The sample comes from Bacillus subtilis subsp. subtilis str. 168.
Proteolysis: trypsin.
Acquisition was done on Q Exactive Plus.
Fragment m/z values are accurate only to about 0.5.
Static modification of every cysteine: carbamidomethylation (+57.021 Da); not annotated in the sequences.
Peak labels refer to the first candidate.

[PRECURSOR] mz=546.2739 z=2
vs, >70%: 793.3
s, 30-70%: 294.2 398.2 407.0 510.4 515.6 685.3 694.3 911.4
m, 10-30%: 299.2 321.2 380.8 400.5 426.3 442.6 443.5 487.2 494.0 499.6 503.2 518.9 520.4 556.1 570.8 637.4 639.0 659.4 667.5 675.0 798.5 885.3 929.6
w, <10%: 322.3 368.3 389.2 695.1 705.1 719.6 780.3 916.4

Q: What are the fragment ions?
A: 294.2 [y3]; 407.0 [y4]; 637.4 [y6]; 694.3 [y7]; 793.3 [y8]; 299.2 [b3]; 398.2 [b4]; 556.1 [b6]; 685.3 [b7]; 798.5 [b8]; 929.6 [b9]; 389.2 [y4-H2O]; 667.5 [b7-H2O]; 911.4 [b9-H2O]; 695.1 [y7 isotope]

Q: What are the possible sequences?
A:
1. GIQVGTEIMSG - 99%

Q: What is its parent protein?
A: Large ribosomal subunit protein uL2 (rplB, P42919), residues 109 to 119.

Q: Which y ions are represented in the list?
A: y3, y4, y6, y7 and y8.

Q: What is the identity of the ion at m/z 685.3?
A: m/z 685.3, ion b7, the first 7 residues (GIQVGTE), charge 1+.

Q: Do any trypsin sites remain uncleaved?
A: None.